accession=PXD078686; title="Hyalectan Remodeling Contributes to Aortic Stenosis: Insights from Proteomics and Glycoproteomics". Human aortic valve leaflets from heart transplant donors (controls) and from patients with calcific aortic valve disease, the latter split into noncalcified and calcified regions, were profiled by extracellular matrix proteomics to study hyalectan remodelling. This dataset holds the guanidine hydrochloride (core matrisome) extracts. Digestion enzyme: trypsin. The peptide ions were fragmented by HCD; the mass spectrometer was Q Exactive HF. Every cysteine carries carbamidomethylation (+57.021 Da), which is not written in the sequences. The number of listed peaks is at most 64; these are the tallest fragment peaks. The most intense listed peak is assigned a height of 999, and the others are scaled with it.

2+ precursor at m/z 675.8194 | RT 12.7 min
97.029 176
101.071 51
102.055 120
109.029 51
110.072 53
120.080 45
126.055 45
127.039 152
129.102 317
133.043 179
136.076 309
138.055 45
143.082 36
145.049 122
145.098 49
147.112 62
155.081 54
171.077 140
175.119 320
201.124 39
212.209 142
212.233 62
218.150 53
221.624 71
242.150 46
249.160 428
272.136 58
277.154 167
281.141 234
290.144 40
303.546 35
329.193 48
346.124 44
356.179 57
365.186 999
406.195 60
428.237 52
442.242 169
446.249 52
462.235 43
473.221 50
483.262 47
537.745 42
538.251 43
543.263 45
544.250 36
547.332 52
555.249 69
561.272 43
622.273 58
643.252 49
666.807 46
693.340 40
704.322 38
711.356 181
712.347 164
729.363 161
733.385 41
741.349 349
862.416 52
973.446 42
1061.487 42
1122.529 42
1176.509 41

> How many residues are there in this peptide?
A total of 11 residues.

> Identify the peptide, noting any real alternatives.
- YIETDPAN[Deamidated]RDR (98%)

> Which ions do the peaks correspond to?
mz,ion
102.055,imm E
136.076,imm Y
175.119,y1
249.160,a2
272.136,y2-H2O
277.154,b2
290.144,y2
346.124,internal ETD
356.179,y6-H2O++
365.186,y6++
406.195,b3
428.237,y3-H2O
446.249,y3
473.221,y8++
537.745,y9++
538.251,y9++ isotope
543.263,y4-H2O
544.250,y4-NH3
555.249,internal PAN[Deamidated]RD
561.272,y4
622.273,b5
666.807,p-H2O++
711.356,y6-H2O
712.347,y6-NH3
729.363,y6
1061.487,b9
1176.509,b10

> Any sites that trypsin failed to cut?
Uncut after R9; total 1.